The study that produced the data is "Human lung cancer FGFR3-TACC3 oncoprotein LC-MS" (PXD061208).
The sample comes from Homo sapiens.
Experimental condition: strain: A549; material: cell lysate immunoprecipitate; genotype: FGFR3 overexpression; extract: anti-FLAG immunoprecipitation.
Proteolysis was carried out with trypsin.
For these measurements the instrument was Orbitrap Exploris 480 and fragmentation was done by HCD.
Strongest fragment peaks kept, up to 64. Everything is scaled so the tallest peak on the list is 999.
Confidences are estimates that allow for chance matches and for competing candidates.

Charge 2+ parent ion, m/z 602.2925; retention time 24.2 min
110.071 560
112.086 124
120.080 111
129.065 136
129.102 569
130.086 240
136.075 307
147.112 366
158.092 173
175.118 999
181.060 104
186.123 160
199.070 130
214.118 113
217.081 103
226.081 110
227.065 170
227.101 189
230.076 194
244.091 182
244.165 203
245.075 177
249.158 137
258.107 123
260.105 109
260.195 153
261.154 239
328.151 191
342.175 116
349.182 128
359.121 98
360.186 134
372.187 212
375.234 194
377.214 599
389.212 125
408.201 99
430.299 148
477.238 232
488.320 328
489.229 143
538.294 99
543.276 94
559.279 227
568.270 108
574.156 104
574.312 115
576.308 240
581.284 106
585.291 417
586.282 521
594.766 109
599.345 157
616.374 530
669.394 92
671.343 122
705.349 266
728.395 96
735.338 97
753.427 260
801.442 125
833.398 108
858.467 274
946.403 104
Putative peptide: EDTGDQQGLLK (fairly confident)
Modified residues: none; Monoisotopic mass: 1202.5779 Da; Precursor error: -6.2 ppm; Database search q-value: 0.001; From protein: Chromatin assembly factor 1 subunit A (CHAF1A, Q13111); Taxon: Homo sapiens; Measured neutral mass: 1202.570 Da
Assignments:
129.10,y1-H2O
147.11,y1
858.47,y8
130.09,y1-NH3
245.08,b2
227.07,b2-H2O
260.20,y2
430.30,y4
801.44,y7
217.08,a2
669.39,y6-NH3